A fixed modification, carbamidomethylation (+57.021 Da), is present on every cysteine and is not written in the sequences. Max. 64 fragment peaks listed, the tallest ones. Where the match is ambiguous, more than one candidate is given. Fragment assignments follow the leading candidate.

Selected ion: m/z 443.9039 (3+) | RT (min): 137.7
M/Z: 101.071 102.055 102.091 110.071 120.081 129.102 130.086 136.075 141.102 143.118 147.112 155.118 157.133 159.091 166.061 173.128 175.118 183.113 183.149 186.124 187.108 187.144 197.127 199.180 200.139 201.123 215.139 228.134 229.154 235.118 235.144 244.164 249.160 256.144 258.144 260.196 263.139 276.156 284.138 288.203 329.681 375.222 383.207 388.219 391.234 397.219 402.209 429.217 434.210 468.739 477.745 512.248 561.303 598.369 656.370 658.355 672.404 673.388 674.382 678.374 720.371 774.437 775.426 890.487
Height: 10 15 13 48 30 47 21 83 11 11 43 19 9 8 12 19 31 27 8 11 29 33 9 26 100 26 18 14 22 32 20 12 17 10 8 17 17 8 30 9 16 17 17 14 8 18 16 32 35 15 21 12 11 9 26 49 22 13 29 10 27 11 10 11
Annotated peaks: imm(Y) (136.075) | imm(H) (110.071) | y7++ (429.217) | y1+ (175.118) | y6+ (720.371) | y6-CH4SO+ (656.370) | y8++ (477.745) | a2+ (235.144) | y7-CH4SO++ (397.219) | b2+ (263.139) | y8-H2O++ (468.739) | y8-CH4SO+ (890.487)
Match: VYIPHGLIM[+15.9949]DR
Estimated confidence: confident, 99%
PTMs: oxidation on M9
Bond coverage: 5 of 10
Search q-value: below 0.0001
From protein: Hypoxanthine phosphoribosyltransferase (hprt1, Q7ZV49)
Protein's organism: Danio rerio
Precursor neutral mass: 1328.690 Da

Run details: Sample species: Danio rerio. The digest was prepared with trypsin. Instrument of acquisition: Q Exactive.